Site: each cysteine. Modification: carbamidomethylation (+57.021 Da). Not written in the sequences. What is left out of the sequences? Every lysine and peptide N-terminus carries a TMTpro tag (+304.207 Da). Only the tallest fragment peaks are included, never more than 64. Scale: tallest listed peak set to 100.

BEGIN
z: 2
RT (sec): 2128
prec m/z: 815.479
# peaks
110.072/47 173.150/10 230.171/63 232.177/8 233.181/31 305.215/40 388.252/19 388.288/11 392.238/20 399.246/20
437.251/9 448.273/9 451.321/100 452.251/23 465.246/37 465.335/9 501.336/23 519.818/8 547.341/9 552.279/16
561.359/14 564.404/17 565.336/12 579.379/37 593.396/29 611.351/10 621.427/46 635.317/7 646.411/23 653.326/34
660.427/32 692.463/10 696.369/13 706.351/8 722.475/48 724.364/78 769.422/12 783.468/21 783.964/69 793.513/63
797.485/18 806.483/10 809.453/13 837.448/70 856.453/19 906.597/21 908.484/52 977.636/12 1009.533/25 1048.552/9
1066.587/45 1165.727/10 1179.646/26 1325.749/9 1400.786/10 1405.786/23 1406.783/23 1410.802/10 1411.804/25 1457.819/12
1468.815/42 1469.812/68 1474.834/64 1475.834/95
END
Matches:
#1 CSTAIATGLK (confidence 99%)
Modified residues: only the fixed ones | Chemical formula: C58[13C]14H126N14[15N]4O21S | Protein's organism: Homo sapiens | Precursor neutral mass: 1628.943 Da
Explained peaks:
451.321,y1
724.364,b4
837.448,b5
793.513,y5
908.484,b6
722.475,y4
621.427,y3
305.215,tag ion
465.246,b1
653.326,b3
1179.646,b9
1009.533,b7
906.597,y6
388.252,y5-H2O++
564.404,y2
552.279,b2
696.369,a4
809.453,a5
977.636,y7
437.251,a1
1048.552,b8-H2O
706.351,b4-H2O
635.317,b3-H2O

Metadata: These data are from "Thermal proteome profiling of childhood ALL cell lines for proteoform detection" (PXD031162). The sample under study is from Homo sapiens. Conditions of this sample: material: cells; health: childhood B cell precursor acute lymphoblastic leukemia; extract: soluble protein after heat treatment; fraction: 57. Protease: trypsin. The fragmentation method was HCD, and the measurements were made on Q Exactive HF.